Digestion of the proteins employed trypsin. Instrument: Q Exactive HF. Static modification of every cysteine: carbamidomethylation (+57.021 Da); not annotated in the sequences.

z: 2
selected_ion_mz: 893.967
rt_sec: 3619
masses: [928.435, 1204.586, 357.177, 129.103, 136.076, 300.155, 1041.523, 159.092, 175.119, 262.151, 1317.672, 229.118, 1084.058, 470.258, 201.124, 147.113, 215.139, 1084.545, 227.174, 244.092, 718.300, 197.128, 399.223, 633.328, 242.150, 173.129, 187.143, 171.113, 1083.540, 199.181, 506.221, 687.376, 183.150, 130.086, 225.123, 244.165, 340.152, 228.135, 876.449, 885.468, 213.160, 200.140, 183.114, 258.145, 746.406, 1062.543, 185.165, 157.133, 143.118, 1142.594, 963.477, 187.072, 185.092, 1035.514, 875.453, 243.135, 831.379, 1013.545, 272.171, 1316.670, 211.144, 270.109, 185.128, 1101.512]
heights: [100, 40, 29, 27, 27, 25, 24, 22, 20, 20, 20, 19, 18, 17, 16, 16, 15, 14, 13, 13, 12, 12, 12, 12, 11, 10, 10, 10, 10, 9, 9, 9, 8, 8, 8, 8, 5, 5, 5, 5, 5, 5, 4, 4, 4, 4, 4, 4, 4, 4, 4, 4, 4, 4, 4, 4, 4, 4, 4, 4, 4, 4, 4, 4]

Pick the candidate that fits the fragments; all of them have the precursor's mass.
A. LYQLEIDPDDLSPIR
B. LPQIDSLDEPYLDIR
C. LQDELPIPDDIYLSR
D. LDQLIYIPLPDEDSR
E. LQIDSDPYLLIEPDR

D fits best.

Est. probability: 0.99
Assigned peaks:
immonium Y: 136.076
y1: 175.119
internal-IP-CO: 183.150
internal-LI-CO: 199.181
a2: 201.124
internal-IP: 211.144
internal-LI: 227.174
b2: 229.118
internal-QL: 242.150
internal-DQ: 244.092
y2: 262.151
b3-NH3: 340.152
b3: 357.177
b4: 470.258
y4: 506.221
y6: 718.300
b6: 746.406
y7: 831.379
y8: 928.435
y9: 1041.523
y10: 1204.586
y11: 1317.672